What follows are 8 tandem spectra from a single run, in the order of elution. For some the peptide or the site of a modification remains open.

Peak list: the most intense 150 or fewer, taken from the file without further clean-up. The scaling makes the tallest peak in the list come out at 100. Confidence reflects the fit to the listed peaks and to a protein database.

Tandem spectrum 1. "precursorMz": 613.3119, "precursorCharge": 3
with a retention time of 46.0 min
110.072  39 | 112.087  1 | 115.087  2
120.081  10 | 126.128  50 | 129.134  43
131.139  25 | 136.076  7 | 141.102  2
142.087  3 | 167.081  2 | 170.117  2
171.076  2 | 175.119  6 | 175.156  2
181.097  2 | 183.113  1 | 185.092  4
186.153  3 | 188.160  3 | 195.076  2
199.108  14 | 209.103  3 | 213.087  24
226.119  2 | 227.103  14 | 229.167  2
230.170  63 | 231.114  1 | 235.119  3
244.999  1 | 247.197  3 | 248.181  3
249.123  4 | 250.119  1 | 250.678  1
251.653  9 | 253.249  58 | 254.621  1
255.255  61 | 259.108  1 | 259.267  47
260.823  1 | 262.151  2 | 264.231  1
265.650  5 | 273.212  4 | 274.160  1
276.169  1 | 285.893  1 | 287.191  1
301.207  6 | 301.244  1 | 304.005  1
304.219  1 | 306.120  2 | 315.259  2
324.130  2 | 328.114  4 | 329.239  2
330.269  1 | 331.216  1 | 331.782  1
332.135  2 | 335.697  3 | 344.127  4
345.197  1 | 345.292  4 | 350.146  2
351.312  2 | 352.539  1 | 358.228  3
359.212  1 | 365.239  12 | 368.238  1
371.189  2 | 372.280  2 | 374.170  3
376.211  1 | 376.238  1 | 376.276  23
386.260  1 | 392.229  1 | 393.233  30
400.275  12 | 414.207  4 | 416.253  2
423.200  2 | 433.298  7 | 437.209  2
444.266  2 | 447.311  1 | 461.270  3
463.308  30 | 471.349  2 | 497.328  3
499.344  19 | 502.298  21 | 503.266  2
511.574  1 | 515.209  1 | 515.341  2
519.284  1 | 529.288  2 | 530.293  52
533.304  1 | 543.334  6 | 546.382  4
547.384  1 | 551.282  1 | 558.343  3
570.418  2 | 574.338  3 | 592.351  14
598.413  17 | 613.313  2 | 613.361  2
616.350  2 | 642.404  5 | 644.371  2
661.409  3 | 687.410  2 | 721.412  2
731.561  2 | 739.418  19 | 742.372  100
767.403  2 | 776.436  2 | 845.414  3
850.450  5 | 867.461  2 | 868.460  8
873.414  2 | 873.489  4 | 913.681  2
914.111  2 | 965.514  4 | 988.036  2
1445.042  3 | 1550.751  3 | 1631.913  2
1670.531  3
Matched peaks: 376.276 = y1 +K[+229.1629], 463.308 = y2 +S, 592.351 = y3 +E, 739.418 = y4 +F, 868.460 = y5 +E, 965.514 = y6 +P, 393.233 = b1 +[+229.1629]-Y, 530.293 = b2 +H, 265.650 = b2++, 742.372 = b4 +PD, 873.414 = b5 +M, 437.209 = b5++, 574.338 = y3-H2O, 721.412 = y4-H2O, 850.450 = y5-H2O, 365.239 = a1, 502.298 = a2, 845.414 = a5, 613.313 = p+++, 185.092 = internal-PD-CO, 199.108 = internal-PE-CO, 213.087 = internal-PD, 227.103 = internal-PE, 235.119 = internal-HP, 344.127 = internal-PDM, 350.146 = internal-HPD, 374.170 = internal-PEF, 110.072 = H immonium, 120.081 = F immonium, 136.076 = Y immonium, 230.170 = whole tag, 126.128 = reporter ion, 129.134 = reporter ion, 131.139 = reporter ion
Proposed peptide: [+229.1629]-YHPDMPEFESK[+229.1629]
Probability correct: 99%
Formula: C78[13C]8H126N16[15N]2O24S; Calculated monoisotopic mass: 1836.9122 Da; Precursor mass error: +0.9 ppm; Organism: Pisum sativum

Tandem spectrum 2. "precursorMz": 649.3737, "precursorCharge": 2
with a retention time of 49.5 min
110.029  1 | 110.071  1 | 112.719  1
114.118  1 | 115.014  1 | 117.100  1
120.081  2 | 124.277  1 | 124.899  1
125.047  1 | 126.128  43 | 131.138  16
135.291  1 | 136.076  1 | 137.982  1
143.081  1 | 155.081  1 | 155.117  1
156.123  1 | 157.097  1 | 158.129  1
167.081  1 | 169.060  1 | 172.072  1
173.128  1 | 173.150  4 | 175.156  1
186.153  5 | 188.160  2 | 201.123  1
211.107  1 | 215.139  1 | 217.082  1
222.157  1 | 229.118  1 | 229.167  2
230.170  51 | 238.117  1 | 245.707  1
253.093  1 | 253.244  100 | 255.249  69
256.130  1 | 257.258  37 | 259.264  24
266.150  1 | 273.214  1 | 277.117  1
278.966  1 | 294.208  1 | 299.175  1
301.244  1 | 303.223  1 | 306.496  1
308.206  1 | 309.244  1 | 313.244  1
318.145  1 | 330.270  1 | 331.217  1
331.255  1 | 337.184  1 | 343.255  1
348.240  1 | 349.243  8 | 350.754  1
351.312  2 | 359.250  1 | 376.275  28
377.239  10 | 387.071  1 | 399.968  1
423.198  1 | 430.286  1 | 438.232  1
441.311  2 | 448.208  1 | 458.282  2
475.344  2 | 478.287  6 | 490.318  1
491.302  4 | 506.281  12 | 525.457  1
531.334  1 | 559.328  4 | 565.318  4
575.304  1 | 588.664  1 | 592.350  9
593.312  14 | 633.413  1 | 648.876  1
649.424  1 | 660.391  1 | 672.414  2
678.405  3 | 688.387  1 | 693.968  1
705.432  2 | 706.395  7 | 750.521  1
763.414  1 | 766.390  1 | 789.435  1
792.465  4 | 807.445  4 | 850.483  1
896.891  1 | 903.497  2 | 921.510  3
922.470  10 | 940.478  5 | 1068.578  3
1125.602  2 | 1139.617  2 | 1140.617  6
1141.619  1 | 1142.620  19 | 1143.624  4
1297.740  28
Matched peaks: 376.275 = y1 +K[+229.1629], 491.302 = y2 +D, 592.350 = y3 +T, 705.432 = y4 +L, 792.465 = y5 +S, 921.510 = y6 +E, 377.239 = b1 +[+229.1629]-F, 506.281 = b2 +E, 593.312 = b3 +S, 706.395 = b4 +L, 807.445 = b5 +T, 922.470 = b6 +D, 359.250 = y1-NH3, 903.497 = y6-H2O, 575.304 = b3-H2O, 688.387 = b4-H2O, 789.435 = b5-H2O, 349.243 = a1, 478.287 = a2, 565.318 = a3, 678.405 = a4, 1297.740 = p, 120.081 = F immonium, 230.170 = whole tag, 126.128 = reporter ion, 131.138 = reporter ion
Proposed peptide: [+229.1629]-FESLTDK[+229.1629]
Probability correct: 99%
Formula: C53[13C]8H98N10[15N]2O18; Calculated monoisotopic mass: 1296.7331 Da; Precursor mass error: -0.2 ppm

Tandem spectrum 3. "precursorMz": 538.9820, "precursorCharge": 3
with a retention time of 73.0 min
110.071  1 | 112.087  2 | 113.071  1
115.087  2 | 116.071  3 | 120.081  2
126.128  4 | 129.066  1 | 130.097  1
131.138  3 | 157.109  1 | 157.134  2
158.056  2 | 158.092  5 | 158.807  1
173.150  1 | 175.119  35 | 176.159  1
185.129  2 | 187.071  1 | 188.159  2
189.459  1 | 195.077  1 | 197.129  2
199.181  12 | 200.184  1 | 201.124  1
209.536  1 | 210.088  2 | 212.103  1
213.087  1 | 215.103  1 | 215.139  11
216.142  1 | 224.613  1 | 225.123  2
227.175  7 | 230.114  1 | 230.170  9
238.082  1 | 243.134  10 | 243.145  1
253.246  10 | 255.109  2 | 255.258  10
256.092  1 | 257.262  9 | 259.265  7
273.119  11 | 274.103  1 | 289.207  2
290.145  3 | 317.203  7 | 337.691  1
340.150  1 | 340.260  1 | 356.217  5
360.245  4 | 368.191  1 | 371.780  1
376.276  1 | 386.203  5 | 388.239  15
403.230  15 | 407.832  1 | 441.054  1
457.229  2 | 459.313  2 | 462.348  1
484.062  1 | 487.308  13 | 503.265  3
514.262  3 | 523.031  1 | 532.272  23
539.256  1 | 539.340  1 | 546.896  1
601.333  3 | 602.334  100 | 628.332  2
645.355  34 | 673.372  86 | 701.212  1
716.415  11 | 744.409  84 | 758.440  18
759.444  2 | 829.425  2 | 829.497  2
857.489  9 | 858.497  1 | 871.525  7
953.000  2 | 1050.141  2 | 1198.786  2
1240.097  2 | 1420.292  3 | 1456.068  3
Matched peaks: 175.119 = y1 +R, 290.145 = y2 +D, 403.230 = y3 +I, 532.272 = y4 +E, 645.355 = y5 +L, 758.440 = y6 +L, 871.525 = y7 +I, 317.203 = b1 +[+229.1629]-S, 388.239 = b2 +A, 487.308 = b3 +V, 602.334 = b4 +D, 673.372 = b5 +A, 744.409 = b6 +A, 857.489 = b7 +I, 157.109 = y1-H2O, 158.092 = y1-NH3, 273.119 = y2-NH3, 386.203 = y3-NH3, 514.262 = y4-H2O, 628.332 = y5-NH3, 289.207 = a1, 360.245 = a2, 459.313 = a3, 716.415 = a6, 829.497 = a7, 157.134 = internal-AI-CO, 185.129 = internal-AI, 187.071 = internal-DA, 199.181 = internal-IL-CO, 215.103 = internal-VD, 215.139 = internal-LE-CO, 225.123 = internal-LE-H2O, 227.175 = internal-IL, 243.134 = internal-LE, 340.260 = internal-ILL, 356.217 = internal-LLE, 112.087 = R-NH3 immonium, 230.170 = whole tag, 126.128 = reporter ion, 131.138 = reporter ion, 200.184 = internal-IL-CO iso1, 216.142 = internal-LE-CO iso1, 759.444 = y6 iso1, 858.497 = b7 iso1
Proposed peptide: [+229.1629]-SAVDAAILLEIDR
Probability correct: 99%
Formula: C68[13C]4H124N17[15N]O23; Calculated monoisotopic mass: 1613.9191 Da; Precursor mass error: +3.1 ppm

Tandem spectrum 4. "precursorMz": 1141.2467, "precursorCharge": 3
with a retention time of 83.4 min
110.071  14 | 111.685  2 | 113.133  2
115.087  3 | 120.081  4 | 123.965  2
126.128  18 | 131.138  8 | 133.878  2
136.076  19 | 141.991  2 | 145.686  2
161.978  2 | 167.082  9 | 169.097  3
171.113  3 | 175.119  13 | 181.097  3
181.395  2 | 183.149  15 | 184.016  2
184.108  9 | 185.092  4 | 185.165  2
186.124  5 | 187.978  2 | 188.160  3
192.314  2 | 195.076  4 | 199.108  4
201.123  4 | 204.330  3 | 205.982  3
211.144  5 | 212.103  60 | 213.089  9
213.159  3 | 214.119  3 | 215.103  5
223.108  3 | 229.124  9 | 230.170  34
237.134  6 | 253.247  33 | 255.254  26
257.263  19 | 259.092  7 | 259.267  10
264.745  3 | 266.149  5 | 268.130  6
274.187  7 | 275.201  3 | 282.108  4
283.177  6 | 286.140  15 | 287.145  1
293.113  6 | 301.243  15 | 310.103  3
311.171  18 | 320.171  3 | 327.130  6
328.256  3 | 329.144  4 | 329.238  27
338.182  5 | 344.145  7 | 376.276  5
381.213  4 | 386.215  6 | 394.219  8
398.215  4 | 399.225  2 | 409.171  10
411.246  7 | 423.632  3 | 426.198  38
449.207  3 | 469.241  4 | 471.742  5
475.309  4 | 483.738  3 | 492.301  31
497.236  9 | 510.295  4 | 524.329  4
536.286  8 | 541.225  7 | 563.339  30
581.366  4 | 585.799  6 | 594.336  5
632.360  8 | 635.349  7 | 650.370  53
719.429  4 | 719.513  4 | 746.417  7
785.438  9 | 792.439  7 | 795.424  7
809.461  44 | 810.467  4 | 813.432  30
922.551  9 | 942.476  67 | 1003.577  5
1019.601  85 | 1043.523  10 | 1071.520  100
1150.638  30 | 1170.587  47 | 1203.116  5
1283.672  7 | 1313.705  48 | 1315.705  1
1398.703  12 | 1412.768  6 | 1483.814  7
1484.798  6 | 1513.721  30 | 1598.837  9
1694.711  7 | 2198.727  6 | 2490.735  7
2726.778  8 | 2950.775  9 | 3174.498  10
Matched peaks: 175.119 = y1 +R, 274.187 = y2 +V, 411.246 = y3 +H, 524.329 = y4 +L, 809.461 = y7 +PTS, 922.551 = y8 +L, 1019.601 = y9 +P, 1150.638 = y10 +M, 1313.705 = y11 +Y, 1412.768 = y12 +V, 1483.814 = y13 +A, 1598.837 = y14 +D, 329.238 = b1 +[+229.1629]-V, 492.301 = b2 +Y, 563.339 = b3 +A, 650.370 = b4 +S, 813.432 = b5 +Y, 942.476 = b6 +E, 1071.520 = b7 +E, 1170.587 = b8 +V, 1283.672 = b9 +L, 1398.703 = b10 +D, 1513.721 = b11 +D, 394.219 = y3-NH3, 594.336 = y5-NH3, 792.439 = y7-NH3, 632.360 = b4-H2O, 795.424 = b5-H2O, 301.243 = a1, 785.438 = a5, 1043.523 = a7, 171.113 = internal-AV, 181.097 = internal-PT-H2O, 183.149 = internal-PL-CO, 184.108 = internal-PN-CO, 185.092 = internal-DP-CO, 185.165 = internal-VL-CO, 186.124 = internal-NV-CO, 199.108 = internal-PT, 201.123 = internal-SL, 211.144 = internal-PL, 212.103 = internal-PN, 213.089 = internal-DP, 213.159 = internal-VL, 214.119 = internal-NV, 215.103 = internal-VD, 237.134 = internal-HV, 259.092 = internal-EE, 286.140 = internal-VDA, 293.113 = internal-YE, 311.171 = internal-PNV, 320.171 = internal-SLH-H2O, 327.130 = internal-DPN, 329.144 = internal-NVD, 338.182 = internal-SLH, 344.145 = internal-LDD, 399.225 = internal-LPTS, 426.198 = internal-DPNV, 497.236 = internal-PNVDA, 536.286 = internal-PTSLH, 635.349 = internal-PTSLHV, 110.071 = H immonium, 136.076 = Y immonium, 230.170 = whole tag, 126.128 = reporter ion, 131.138 = reporter ion, 287.145 = internal-VDA iso1, 810.467 = y7 iso1
Proposed peptide: [+229.1629]-VYASYEEVLDDPNVDAVYMPLPTSLHVR
Probability correct: 99%
Formula: C152[13C]4H238N35[15N]O48S; Calculated monoisotopic mass: 3420.7114 Da; Precursor mass error: +2.0 ppm; Organism: Pisum sativum

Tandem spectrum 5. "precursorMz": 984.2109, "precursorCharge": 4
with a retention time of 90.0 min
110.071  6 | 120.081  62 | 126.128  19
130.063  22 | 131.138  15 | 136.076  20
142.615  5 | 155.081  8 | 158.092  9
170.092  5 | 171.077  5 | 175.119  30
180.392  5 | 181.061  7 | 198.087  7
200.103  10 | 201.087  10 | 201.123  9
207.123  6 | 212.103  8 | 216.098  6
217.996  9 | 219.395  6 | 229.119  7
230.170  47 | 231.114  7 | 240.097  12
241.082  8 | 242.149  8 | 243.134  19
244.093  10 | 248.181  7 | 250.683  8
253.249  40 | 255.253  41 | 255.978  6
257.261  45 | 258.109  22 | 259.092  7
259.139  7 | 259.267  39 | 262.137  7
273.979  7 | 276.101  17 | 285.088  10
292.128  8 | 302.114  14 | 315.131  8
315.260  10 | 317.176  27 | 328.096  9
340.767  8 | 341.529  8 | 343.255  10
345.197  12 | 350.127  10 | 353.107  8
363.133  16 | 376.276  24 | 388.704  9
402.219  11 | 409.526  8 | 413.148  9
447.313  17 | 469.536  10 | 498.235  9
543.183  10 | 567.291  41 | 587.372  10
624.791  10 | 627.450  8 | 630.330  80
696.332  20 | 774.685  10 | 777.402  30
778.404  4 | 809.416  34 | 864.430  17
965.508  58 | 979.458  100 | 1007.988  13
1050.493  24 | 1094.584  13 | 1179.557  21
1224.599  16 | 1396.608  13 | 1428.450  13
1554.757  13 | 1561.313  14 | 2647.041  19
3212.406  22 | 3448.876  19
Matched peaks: 175.119 = y1 +R, 567.291 = y4 +YQT, 696.332 = y5 +E, 809.416 = y6 +L, 965.508 = y8 +GV, 1224.599 = y10 +MQ, 345.197 = b1 +[+229.1629]-D, 402.219 = b2 +G, 630.330 = b4 +ID, 777.402 = b5 +F, 864.430 = b6 +S, 979.458 = b7 +D, 1050.493 = b8 +A, 158.092 = y1-NH3, 259.139 = y2-NH3, 315.131 = internal-DAQ, 363.133 = internal-QSM[+15.9949], 120.081 = F immonium, 136.076 = Y immonium, 230.170 = whole tag, 126.128 = reporter ion, 131.138 = reporter ion, 778.404 = b5 iso1
Proposed peptide: [+229.1629]-DGIDFSDAQSM[+15.9949]QAIQEWDLAENMQGVLEYQTR
Probability correct: 70%
Other possibilities: [+229.1629]-DGIDFSDAQSMQAIQEWDLAENM[+15.9949]QGVLEYQTR - 20%
Localization is not certain.
Organism: Pisum sativum

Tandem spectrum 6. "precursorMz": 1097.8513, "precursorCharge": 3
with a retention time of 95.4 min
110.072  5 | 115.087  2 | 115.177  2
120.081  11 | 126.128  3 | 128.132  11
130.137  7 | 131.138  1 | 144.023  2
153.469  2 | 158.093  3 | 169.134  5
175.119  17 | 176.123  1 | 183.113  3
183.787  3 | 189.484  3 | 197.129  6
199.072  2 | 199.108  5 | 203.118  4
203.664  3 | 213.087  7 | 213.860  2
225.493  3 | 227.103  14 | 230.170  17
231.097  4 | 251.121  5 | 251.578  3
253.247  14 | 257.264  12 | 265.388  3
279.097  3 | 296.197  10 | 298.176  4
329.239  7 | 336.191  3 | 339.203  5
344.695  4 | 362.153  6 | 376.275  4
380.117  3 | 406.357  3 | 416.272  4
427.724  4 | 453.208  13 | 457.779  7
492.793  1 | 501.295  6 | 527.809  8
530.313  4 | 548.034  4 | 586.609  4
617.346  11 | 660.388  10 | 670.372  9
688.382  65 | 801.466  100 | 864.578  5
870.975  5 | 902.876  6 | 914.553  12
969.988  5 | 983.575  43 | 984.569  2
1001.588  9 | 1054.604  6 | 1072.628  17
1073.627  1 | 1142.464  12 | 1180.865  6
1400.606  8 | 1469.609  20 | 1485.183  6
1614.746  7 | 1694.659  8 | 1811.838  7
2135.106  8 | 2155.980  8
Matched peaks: 175.119 = y1 +R, 453.208 = y3 +YD, 1142.464 = y9, 1469.609 = y12 +PET, 329.239 = b1 +[+229.1629]-V, 416.272 = b2 +S, 530.313 = b3 +N, 617.346 = b4 +S, 688.382 = b5 +A, 801.466 = b6 +L, 914.553 = b7 +I, 1001.588 = b8 +S, 1072.628 = b9 +A, 158.093 = y1-NH3, 670.372 = b5-H2O, 983.575 = b8-H2O, 1054.604 = b9-H2O, 660.388 = a5, 169.134 = internal-PV-CO, 197.129 = internal-PV, 199.108 = internal-TP, 213.087 = internal-TE-H2O, 227.103 = internal-EP, 231.097 = internal-TE, 279.097 = internal-DY, 298.176 = internal-TPV, 120.081 = F immonium, 230.170 = whole tag, 126.128 = reporter ion, 128.132 = reporter ion, 130.137 = reporter ion, 131.138 = reporter ion, 176.123 = y1 iso1, 1073.627 = b9 iso1
Proposed peptide: [+229.1629]-VSNSALISAFMTELEPETPVTQC[+45.9877]DYDR
Probability correct: 90%
Organism: Pisum sativum

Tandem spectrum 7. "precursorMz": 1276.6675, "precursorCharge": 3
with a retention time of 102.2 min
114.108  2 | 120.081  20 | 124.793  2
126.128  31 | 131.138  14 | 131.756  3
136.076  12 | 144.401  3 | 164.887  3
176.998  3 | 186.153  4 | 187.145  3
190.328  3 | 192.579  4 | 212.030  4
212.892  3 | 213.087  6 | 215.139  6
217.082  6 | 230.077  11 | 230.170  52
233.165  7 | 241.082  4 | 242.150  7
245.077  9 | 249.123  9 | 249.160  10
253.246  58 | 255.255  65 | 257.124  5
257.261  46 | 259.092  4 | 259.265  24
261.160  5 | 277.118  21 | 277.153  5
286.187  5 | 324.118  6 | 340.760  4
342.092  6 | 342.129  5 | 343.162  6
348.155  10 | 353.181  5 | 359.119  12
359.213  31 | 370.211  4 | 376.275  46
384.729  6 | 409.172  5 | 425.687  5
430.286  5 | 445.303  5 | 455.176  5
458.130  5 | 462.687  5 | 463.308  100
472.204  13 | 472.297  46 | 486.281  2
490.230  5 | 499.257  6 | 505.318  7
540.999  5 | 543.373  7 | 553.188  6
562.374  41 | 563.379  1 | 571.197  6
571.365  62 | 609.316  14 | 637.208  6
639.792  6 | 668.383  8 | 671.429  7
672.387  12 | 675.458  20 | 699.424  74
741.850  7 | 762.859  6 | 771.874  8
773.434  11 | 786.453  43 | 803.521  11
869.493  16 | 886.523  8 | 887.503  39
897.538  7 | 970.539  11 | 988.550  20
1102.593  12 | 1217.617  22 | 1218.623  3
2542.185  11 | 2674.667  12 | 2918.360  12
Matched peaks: 376.275 = y1 +K[+229.1629], 463.308 = y2 +S, 562.374 = y3 +V, 675.458 = y4 +L, 803.521 = y5 +Q, 359.213 = b1 +[+229.1629]-E, 472.297 = b2 +I, 571.365 = b3 +V, 699.424 = b4 +Q, 786.453 = b5 +S, 887.503 = b6 +T, 988.550 = b7 +T, 1102.593 = b8 +N, 1217.617 = b9 +D, 869.493 = b6-H2O, 970.539 = b7-H2O, 543.373 = a3, 671.429 = a4, 187.145 = internal-TL-CO, 215.139 = internal-TL, 217.082 = internal-DE-CO, 230.077 = internal-ND, 233.165 = internal-LF-CO, 241.082 = internal-EE-H2O, 242.150 = internal-LQ, 245.077 = internal-DE, 249.123 = internal-FE-CO, 249.160 = internal-LY-CO, 257.124 = internal-QQ, 259.092 = internal-EE, 261.160 = internal-LF, 277.118 = internal-FE, 277.153 = internal-LY, 343.162 = internal-LND, 348.155 = internal-FEA, 359.119 = internal-NDE, 370.211 = internal-LQQ, 472.204 = internal-LNDE, 120.081 = F immonium, 136.076 = Y immonium, 230.170 = whole tag, 126.128 = reporter ion, 131.138 = reporter ion, 563.379 = y3 iso1, 1218.623 = b9 iso1
Proposed peptide: [+229.1629]-EIVQSTTNDEETLFEALYLNDELQQLVSK[+229.1629]
Probability correct: 99%
Formula: C163[13C]8H273N37[15N]2O59; Calculated monoisotopic mass: 3826.9770 Da; Precursor mass error: +1.0 ppm; Organism: Pisum sativum

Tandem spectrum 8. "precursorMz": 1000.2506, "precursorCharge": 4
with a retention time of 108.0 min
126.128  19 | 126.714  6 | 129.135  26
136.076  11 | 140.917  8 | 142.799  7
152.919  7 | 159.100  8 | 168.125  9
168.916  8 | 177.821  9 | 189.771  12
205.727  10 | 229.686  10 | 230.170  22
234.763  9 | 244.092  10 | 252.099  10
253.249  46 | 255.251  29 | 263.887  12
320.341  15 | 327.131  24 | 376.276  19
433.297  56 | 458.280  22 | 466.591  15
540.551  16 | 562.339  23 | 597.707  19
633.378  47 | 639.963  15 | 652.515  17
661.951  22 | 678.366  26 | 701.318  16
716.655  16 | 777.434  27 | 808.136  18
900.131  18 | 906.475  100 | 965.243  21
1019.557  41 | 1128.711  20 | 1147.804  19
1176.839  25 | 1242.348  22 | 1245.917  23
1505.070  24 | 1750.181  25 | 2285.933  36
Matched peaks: 376.276 = y1 +K[+229.1629], 433.297 = y2 +G, 562.339 = y3 +E, 633.378 = y4 +A, 458.280 = b2 +[+229.1629]-LD, 678.366 = b4 +YG, 777.434 = b5 +V, 906.475 = b6 +E, 1019.557 = b7 +L, 244.092 = internal-GAD, 136.076 = Y immonium, 230.170 = whole tag, 126.128 = reporter ion, 129.135 = reporter ion
Proposed peptide: [+229.1629]-LDYGVELQDTVMMGADYYQTESEIASLLAEGK[+229.1629]
Probability correct: 90%
Formula: C170[13C]8H279N37[15N]2O60S2; Calculated monoisotopic mass: 3996.9630 Da; Precursor mass error: +2.6 ppm

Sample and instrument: Source species: Lathyrus oleraceus subsp. oleraceus. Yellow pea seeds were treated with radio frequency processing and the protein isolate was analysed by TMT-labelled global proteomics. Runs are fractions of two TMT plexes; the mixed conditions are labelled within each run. Protein isolate from pea seeds, TMT labelling, fractionation into 8 fractions per plex, LC-MS/MS on Q Exactive. The sample: material: seed protein isolate. enzyme=trypsin. The experiment used Q Exactive as its mass spectrometer.